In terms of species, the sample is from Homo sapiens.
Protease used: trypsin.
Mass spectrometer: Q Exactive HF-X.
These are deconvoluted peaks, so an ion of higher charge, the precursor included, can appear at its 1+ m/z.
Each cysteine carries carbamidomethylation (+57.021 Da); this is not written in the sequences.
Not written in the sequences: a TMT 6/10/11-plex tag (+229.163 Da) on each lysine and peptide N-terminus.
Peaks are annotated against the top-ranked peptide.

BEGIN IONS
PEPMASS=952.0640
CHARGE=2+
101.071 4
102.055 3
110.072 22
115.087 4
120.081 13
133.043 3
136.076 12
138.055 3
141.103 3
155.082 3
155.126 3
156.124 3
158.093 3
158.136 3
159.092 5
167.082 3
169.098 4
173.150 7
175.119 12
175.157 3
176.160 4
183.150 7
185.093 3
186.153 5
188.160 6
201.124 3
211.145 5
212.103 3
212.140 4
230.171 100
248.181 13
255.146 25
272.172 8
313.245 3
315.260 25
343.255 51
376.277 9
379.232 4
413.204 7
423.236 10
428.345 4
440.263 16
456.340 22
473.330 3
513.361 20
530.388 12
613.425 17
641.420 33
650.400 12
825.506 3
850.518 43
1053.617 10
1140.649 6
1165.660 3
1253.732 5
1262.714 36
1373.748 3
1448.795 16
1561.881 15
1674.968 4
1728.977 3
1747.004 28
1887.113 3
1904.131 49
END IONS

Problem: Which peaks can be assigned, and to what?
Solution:
101.071	Q immonium
141.103	internal PA-CO
158.093	y1-NH3
167.082	internal PS-H2O
169.098	internal PA
175.119	y1
183.150	internal LP-CO
185.093	internal PS
201.124	internal SL
211.145	internal LP
230.171	cleaved tag
255.146	y2-NH3
272.172	y2
315.260	a1
343.255	b1
379.232	internal PIPA
413.204	internal PSLD
423.236	y4-NH3
428.345	a2
440.263	y4
456.340	b2
513.361	b3
613.425	a4
641.420	b4
650.400	y6
825.506	b6
850.518	y8
1053.617	b8
1140.649	b9
1165.660	y11
1253.732	b10
1262.714	y12
1373.748	y13-NH3

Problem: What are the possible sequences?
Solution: LLGQPSLDSLPIPAPR [99%]

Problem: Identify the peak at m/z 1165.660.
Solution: Identity of m/z 1165.660: y11 - the last 11 residues (SLDSLPIPAPR), charge 1+.

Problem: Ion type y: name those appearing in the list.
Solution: y1, y2, y4, y6, y8, y11 and y12.

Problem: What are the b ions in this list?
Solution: b1, b2, b3, b4, b6, b8, b9 and b10.

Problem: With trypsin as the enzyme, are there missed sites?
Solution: No missed cleavages.